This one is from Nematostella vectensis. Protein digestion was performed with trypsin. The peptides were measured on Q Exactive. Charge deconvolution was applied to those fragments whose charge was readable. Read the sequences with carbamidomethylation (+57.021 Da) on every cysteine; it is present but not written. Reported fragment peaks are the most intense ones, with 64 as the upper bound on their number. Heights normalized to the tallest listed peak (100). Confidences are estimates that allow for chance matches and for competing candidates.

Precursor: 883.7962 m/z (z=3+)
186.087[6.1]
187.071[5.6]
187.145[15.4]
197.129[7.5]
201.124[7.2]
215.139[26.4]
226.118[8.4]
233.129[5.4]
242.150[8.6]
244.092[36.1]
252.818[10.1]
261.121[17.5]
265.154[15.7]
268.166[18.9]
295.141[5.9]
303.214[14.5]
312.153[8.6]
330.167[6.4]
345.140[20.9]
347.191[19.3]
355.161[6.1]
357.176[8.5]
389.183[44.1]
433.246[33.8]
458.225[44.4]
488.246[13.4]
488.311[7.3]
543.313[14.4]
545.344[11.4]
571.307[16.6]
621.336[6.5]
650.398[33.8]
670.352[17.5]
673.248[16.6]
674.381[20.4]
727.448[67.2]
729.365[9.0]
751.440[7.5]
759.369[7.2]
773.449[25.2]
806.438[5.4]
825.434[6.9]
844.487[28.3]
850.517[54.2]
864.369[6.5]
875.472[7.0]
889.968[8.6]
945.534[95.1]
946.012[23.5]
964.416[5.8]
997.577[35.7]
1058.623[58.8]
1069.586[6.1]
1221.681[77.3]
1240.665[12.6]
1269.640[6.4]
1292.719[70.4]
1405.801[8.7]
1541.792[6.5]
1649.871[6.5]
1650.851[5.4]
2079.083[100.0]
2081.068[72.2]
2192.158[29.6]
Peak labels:
303.214 → y2
545.344 → y4
674.381 → y5
773.449 → y6
844.487 → y7
945.534 → y8
1058.623 → y9
1221.681 → y10
1292.719 → y11
1405.801 → y12
1649.871 → y14
825.434 → y14++
946.012 → y16++
2079.083 → y18
2192.158 → y19
215.139 → b2
330.167 → b3
458.225 → b4
571.307 → b5
759.369 → b7
197.129 → b2-H2O
312.153 → b3-H2O
187.145 → a2
543.313 → a5
242.150 → internal-QI
244.092 → internal-DQ
345.140 → internal-TDQ
357.176 → internal-DQI
ID: LTDQIGMLQDELAYLTAVELEKR (99%)
Elemental formula: C116H193N29O39S
Monoisotopic mass: 2648.3731 Da
Error: -2.4 ppm
Backbone bonds with an ion: 16 of 22
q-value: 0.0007
Measured neutral mass: 2648.367 Da
Residues whose order the peaks leave open: L1-T2, G6-M7, L8-Q9, D10-E11, L20-E21, K22-R23